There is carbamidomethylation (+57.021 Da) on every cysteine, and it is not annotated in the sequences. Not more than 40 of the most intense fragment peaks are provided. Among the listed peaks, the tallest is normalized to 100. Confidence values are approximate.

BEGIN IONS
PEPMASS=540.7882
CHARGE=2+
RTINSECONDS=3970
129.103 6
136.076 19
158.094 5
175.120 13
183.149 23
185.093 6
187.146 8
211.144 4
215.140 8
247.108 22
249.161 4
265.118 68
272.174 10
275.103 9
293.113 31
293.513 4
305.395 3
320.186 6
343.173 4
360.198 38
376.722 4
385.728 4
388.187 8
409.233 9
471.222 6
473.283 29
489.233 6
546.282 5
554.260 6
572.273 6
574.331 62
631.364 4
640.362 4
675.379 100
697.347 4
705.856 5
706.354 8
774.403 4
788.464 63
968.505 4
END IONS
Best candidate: EYLTTLGQR
Match probability: 99%
Formula: C47H77N13O16; Precursor mass error: +0.7 ppm; Bond coverage: 6 of 8; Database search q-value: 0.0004; Source protein: ATP-dependent RNA helicase DHX30 (DHX30, Q7L2E3); Organism: Homo sapiens; Residues the ladder does not order: E1-Y2, G7-Q8
Peak labels: 136.076 is immonium Y; 158.094 is y1-NH3; 175.120 is y1; 187.146 is int LT-CO; 215.140 is int LT; 265.118 is a2; 275.103 is b2-H2O; 293.113 is b2; 343.173 is y3-NH3; 360.198 is y3; 385.728 is y7-H2O(2+); 388.187 is b3-H2O; 473.283 is y4; 489.233 is b4-H2O; 574.331 is y5; 675.379 is y6; 788.464 is y7

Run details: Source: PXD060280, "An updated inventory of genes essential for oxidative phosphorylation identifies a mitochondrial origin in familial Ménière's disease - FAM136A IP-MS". This one is from Homo sapiens. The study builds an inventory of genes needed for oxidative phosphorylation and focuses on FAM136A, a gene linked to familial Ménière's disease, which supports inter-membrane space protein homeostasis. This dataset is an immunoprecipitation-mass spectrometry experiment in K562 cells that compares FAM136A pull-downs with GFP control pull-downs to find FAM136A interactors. The peptides result from digestion with trypsin. Mass spectrometer: Orbitrap Exploris 480. Fragmentation method: HCD.